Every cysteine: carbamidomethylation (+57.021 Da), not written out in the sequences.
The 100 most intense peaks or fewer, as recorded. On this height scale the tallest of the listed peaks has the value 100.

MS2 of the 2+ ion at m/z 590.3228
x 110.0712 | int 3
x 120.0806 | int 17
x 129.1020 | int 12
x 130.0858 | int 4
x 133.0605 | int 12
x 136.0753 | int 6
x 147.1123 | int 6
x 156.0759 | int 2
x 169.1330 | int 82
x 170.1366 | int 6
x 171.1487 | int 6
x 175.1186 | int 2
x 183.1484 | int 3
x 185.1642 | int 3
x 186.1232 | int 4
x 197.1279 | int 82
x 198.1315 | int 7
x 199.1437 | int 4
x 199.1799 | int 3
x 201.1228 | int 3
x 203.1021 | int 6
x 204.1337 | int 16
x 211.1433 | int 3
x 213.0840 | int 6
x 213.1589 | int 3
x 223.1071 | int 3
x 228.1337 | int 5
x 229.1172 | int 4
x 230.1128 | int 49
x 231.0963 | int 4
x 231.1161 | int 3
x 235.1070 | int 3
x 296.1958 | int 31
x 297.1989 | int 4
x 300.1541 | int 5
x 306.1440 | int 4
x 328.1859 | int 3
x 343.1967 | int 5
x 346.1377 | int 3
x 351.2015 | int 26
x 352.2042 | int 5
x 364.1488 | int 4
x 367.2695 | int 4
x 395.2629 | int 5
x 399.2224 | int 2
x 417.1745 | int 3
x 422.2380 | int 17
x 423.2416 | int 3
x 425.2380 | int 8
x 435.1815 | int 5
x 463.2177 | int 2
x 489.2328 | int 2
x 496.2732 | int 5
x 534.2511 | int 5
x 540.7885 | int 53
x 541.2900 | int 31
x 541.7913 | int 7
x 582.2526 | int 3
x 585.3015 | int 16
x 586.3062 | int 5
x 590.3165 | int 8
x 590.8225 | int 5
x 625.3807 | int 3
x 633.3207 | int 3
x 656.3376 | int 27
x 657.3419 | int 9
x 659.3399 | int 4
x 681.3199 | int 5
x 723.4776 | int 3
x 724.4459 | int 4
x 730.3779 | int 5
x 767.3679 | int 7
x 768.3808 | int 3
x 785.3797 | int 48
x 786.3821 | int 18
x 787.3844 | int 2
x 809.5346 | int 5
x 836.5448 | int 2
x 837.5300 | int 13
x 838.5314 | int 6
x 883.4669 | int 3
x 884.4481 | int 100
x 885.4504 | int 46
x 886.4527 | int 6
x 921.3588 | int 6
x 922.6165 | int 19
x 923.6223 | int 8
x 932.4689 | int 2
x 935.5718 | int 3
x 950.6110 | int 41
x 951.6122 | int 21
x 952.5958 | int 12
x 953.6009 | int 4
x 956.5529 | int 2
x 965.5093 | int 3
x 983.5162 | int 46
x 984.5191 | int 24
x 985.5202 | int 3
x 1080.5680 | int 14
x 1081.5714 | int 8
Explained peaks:
- 120.0806: Imm-F
- 129.1020: y1-H2O
- 130.0858: y1-NH3
- 136.0753: Imm-Y
- 147.1123: y1
- 169.1330: a2
- 170.1366: a2 isotope
- 171.1487: int VV-CO
- 186.1232: y2-H2O
- 197.1279: b2
- 198.1315: b2 isotope
- 199.1437: int VV
- 201.1228: int VQ[Deamidated]-CO
- 204.1337: y2
- 229.1172: int VQ[Deamidated]
- 235.1070: int AY
- 296.1958: b3
- 297.1989: b3 isotope
- 300.1541: int VQ[Deamidated]A
- 306.1440: int AYA
- 328.1859: int VVQ[Deamidated]
- 351.2015: y3
- 352.2042: y3 isotope
- 364.1488: int Q[Deamidated]AY
- 367.2695: a4
- 395.2629: b4
- 399.2224: int VVQ[Deamidated]A
- 422.2380: y4
- 423.2416: y4 isotope
- 425.2380: int PVVQ[Deamidated]
- 463.2177: int VQ[Deamidated]AY
- 496.2732: int PVVQ[Deamidated]A
- 540.7885: y10 2+
- 541.2900: y10 2+ isotope
- 541.7913: y10 2+ 2nd isotope
- 585.3015: y5
- 586.3062: y5 isotope
- 656.3376: y6
- 657.3419: y6 isotope
- 659.3399: int PVVQ[Deamidated]AY
- 785.3797: y7
- 786.3821: y7 isotope
- 787.3844: y7 2nd isotope
- 884.4481: y8
- 885.4504: y8 isotope
- 886.4527: y8 2nd isotope
- 983.5162: y9
- 984.5191: y9 isotope
- 985.5202: y9 2nd isotope
- 1080.5680: y10
- 1081.5714: y10 isotope
Hits:
#1 VPVVQ[Deamidated]AYAFGK, almost certain
Elemental formula: C57H86N12O15 | Calculated mass: 1178.6336 Da | Error: -2.1 ppm | Explained intensity: 72% | From protein: 5'-nucleotidase (NT5E, P21589) | Position in protein: 275-285 | Protein's organism: Homo sapiens | Measured neutral mass: 1178.631 Da | Order not fixed by the main ion series: none

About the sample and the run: The sample comes from Homo sapiens. The digesting enzyme was trypsin. Fragmented by HCD.